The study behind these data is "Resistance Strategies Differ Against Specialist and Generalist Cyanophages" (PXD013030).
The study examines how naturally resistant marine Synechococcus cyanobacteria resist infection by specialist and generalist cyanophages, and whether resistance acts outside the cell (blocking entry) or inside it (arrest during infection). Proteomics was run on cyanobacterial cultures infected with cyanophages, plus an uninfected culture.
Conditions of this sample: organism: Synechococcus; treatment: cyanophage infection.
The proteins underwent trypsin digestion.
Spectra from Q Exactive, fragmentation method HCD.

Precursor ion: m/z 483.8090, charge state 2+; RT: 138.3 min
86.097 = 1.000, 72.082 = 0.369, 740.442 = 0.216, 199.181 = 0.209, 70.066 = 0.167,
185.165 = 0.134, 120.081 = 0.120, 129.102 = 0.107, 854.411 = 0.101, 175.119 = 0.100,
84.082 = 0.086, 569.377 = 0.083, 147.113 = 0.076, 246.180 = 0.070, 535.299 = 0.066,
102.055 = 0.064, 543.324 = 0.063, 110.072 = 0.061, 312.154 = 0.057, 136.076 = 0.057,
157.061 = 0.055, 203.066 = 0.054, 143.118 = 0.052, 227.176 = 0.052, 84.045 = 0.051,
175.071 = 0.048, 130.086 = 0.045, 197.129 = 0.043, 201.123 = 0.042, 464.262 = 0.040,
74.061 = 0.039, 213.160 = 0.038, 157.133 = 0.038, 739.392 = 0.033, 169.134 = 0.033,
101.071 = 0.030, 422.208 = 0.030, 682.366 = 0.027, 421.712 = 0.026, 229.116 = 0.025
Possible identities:
1) LIGNPLALR (confidence 90%)
Modified residues: none; Molecular formula: C44H79N13O11; Mass error: +1.3 ppm; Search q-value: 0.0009; Order not fixed by the main ion series: G3-N4, P5-L8
Ions assigned: 70.066 (immonium P); 86.097 (immonium L/I); 175.119 (y(1)); 199.181 (a(2)); 227.176 (b(2)); 569.377 (y(5)); 740.442 (y(7))